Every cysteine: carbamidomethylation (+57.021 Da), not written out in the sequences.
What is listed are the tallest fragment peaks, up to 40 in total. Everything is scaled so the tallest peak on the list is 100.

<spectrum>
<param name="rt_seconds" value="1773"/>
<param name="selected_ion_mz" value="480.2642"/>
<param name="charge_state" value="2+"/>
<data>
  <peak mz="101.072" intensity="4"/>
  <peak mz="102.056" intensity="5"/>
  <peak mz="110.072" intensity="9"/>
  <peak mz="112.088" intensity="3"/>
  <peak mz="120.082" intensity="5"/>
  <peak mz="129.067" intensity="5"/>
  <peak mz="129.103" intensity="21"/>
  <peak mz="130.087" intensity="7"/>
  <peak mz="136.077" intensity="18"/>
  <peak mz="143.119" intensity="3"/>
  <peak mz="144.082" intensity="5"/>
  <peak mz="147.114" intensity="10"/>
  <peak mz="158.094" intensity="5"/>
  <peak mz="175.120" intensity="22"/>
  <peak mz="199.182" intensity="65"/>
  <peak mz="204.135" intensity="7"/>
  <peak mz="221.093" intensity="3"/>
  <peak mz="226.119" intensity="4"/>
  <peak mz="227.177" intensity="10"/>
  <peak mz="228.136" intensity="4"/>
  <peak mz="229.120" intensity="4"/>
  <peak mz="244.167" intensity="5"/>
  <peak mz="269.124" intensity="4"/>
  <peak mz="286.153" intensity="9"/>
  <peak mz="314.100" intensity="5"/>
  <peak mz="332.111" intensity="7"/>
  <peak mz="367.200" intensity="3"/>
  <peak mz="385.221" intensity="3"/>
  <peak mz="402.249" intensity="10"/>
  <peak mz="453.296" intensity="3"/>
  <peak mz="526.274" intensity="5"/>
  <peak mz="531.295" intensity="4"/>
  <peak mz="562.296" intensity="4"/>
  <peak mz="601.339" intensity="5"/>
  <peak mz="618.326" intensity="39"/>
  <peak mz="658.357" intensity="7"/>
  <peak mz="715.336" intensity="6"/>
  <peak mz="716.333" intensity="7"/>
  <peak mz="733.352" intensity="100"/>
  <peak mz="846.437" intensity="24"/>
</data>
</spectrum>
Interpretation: IIDSEVQR, probability 0.99
Modifications: none; Intensity explained: 72%; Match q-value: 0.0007; Taxon: Candida albicans; Observed mass: 958.514 Da; Order taken from the database: V6-Q7
Labelled peaks: 101.072 [Q immonium] | 102.056 [E immonium] | 112.088 [R-NH3 immonium] | 158.094 [y1-NH3] | 175.120 [y1] | 199.182 [a2] | 227.177 [b2] | 228.136 [internal VQ] | 229.120 [internal ID] | 286.153 [y2-NH3] | 314.100 [internal DSE-H2O] | 332.111 [internal DSE] | 385.221 [y3-NH3] | 402.249 [y3] | 531.295 [y4] | 618.326 [y5] | 715.336 [y6-H2O] | 716.333 [y6-NH3] | 733.352 [y6] | 846.437 [y7]

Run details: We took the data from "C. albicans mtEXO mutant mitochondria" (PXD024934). Species: Candida albicans. Sample conditions: material: isolated mitochondria; extract: FASP trypsin digest. Digestion: trypsin. Spectra were recorded on LTQ Orbitrap Elite using HCD fragmentation.